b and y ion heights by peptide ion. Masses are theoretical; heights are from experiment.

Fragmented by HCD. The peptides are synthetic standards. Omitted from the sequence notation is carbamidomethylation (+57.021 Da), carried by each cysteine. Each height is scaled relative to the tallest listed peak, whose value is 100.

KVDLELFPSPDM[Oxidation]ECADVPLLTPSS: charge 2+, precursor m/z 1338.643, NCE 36
106.050	1	y1
193.082	8	y2
228.171	1	b2
290.135	100	y3
343.198	4	b3
391.182	42	y4
456.282	4	b4
585.324	10	b5
694.842	1	b12^2
698.408	25	b6
714.403	35	y7
813.472	3	y8
845.477	55	b7
932.411	3	b16^2
942.529	4	b8
981.945	3	b17^2
1029.562	12	b9
1241.641	2	b11

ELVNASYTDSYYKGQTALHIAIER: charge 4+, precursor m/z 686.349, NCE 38
175.119	94	y1
243.134	100	b2
301.187	12	y5^2
304.162	14	y2
369.716	36	y6^2
417.246	13	y3
488.283	95	y4
601.367	71	y5
604.841	26	y11^2
668.888	38	y12^2
738.426	71	y6
750.420	29	y13^2
851.510	26	y7
875.468	18	y15^2
922.547	24	y8
983.505	28	y17^2
1023.595	23	y9
1065.037	13	y18^2
1108.553	17	y19^2
1208.675	64	y11
1336.770	23	y12

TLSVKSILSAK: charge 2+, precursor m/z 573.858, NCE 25
147.113	11	y1
215.139	31	b2
218.150	6	y2
302.171	12	b3
305.182	11	y3
373.742	2	y7^2
401.239	4	b4
418.266	5	y4
423.276	3	y8^2
466.792	100	y9^2
523.334	13	y10^2
529.334	3	b5
531.350	3	y5
616.366	3	b6
618.382	26	y6
729.451	4	b7
746.477	30	y7
842.535	6	b8
845.545	15	y8
929.567	4	b9
932.578	66	y9
1000.604	6	b10

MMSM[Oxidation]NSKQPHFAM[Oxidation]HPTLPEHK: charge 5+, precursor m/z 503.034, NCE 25
147.113	22	y1
255.637	5	y4^2
263.088	12	b2
284.172	27	y2
396.837	4	b10^3
411.229	100	y7^2
510.267	29	y4
519.926	9	y13^3
564.237	18	b14^3
588.795	8	y10^2
605.310	10	y15^3
623.351	9	y5
634.321	6	y16^3
662.329	24	y11^2
672.335	12	y17^3
700.316	11	b18^3
721.347	8	y18^3
724.399	10	y6
743.330	6	b19^3
750.358	10	y19^3
777.322	6	b13^2